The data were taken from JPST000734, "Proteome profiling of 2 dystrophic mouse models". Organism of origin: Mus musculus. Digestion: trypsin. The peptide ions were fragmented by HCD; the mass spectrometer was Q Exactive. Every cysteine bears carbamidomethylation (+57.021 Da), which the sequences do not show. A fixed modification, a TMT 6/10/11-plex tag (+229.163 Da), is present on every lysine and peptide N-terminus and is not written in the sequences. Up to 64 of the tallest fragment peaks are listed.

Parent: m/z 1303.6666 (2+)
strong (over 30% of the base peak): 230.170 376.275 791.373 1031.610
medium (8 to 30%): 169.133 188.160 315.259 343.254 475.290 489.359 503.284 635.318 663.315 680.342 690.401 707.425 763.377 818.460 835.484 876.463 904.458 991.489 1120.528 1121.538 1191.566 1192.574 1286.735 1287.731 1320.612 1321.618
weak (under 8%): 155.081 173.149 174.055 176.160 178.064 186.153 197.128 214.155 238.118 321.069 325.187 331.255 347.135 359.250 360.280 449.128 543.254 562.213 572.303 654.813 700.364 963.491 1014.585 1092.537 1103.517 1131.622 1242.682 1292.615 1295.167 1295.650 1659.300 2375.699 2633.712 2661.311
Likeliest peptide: LCCQLSEAEPGTPVQW(+31.99)LK (90%)
Elemental formula: C108[13C]8H186N26[15N]2O35S2
Monoisotopic mass: 2605.3286 Da
Share of listed intensity explained: 88%
Backbone bonds with an ion: 14 of 17
Order not fixed by the main ion series: P10-T12, P13-V14
Fragment matches: int PG = 155.081 | int PV-28 = 169.133 | int PV = 197.128 | whole tag = 230.170 | a1 = 315.259 | int CC = 321.069 | int PVQ = 325.187 | b1 = 343.254 | int QW(+31.99) = 347.135 | y1-17 = 359.250 | y1 = 376.275 | int CCQ = 449.128 | a2 = 475.290 | y2 = 489.359 | b2 = 503.284 | int PVQW(+31.99) = 543.254 | int CCQL = 562.213 | a3 = 635.318 | b3 = 663.315 | y3-17 = 690.401 | y3 = 707.425 | a4 = 763.377 | b4 = 791.373 | y4-17 = 818.460 | y4 = 835.484 | a5 = 876.463 | b5 = 904.458 | a6 = 963.491 | b6 = 991.489 | y6-17 = 1014.585 | y6 = 1031.610 | a7 = 1092.537 | b7 = 1120.528 | b7 13C = 1121.538 | b8 = 1191.566 | b8 13C = 1192.574 | y9 = 1286.735 | y9 13C = 1287.731 | a9 = 1292.615 | parent-17^2 = 1295.167 | b9 = 1320.612 | b9 13C = 1321.618